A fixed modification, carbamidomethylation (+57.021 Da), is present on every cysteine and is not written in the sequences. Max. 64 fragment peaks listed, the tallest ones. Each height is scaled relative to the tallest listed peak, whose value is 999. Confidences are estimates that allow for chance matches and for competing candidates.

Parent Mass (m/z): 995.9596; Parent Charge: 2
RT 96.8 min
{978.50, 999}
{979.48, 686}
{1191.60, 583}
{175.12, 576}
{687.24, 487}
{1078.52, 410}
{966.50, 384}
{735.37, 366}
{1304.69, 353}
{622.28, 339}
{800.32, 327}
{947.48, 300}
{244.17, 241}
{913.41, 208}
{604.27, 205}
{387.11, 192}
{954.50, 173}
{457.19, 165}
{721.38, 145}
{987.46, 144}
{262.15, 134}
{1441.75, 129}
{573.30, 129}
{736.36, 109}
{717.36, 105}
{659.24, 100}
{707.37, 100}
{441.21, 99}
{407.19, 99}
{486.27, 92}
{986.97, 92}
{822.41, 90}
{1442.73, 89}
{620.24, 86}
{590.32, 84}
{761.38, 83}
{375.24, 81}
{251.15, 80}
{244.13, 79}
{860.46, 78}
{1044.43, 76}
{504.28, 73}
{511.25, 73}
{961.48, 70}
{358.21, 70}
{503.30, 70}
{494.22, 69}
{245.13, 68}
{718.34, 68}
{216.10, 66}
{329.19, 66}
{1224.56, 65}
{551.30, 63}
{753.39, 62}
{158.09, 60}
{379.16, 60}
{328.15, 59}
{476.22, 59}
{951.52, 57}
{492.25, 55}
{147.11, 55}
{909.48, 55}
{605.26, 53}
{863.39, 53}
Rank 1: (+42.01)-IGDEYFTFITDCKDPK [35%] or another sequence or form [65%]
Matched peaks:
147.11,y1
244.17,y2
863.39,y7
328.15,b3
457.19,b4

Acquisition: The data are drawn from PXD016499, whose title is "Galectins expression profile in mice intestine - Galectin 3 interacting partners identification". The sample under study is from Mus musculus. Experimental condition: strain: C57BL/6; material: jejunum enterocytes. enzyme=trypsin. Fragmentation type: HCD.